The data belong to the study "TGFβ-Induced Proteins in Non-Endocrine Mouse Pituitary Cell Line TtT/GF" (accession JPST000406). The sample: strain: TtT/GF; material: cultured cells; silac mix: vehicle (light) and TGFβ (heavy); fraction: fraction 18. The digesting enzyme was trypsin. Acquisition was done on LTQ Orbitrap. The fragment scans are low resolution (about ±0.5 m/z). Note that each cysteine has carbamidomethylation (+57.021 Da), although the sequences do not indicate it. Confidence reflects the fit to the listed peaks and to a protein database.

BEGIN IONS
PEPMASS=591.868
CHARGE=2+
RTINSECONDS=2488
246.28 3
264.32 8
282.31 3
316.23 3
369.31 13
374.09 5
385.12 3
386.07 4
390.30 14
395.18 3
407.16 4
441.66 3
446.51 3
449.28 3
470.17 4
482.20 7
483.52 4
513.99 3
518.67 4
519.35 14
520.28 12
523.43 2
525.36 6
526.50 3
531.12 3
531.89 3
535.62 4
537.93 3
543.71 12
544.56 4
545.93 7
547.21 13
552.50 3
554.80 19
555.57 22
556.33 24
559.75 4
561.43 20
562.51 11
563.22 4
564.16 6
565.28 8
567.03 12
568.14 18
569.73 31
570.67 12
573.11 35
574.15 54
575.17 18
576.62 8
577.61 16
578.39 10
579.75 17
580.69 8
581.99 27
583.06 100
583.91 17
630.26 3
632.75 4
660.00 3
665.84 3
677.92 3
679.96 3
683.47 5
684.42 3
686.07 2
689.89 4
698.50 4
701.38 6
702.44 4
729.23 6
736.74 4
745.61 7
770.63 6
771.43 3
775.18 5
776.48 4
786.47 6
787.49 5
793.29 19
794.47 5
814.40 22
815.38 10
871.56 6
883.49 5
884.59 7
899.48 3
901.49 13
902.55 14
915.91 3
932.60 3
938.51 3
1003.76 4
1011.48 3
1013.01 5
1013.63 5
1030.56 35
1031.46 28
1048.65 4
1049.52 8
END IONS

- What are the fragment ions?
  y_3 +SEK[Label:13C(6)] 369.31; y_4 +L 482.20; y_7 +PLT 793.29; b_3 +LNR[Label:13C(6)] 390.30; b_6 +PLT 701.38; b_7 +L 814.40; b_8 +S 901.49; b_9 +E 1030.56; y_5-H2O 565.28; b_4-NH3 470.17; b_6-H2O 683.47; b_8-H2O 883.49; p-H2O++ 583.06; y_7 iso1 794.47; b_7 iso1 815.38; b_9 iso1 1031.46

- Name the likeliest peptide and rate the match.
  LNR[Label:13C(6)]PLTLSEK[Label:13C(6)]
Confidence: almost certain

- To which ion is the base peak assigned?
  The peak at m/z 583.06 comes from p-H2O++, that is, the whole peptide after loss of water.

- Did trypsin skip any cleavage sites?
  No.

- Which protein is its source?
  Aconitate hydratase, mitochondrial (Aco2, Q99KI0), residues 59 to 68.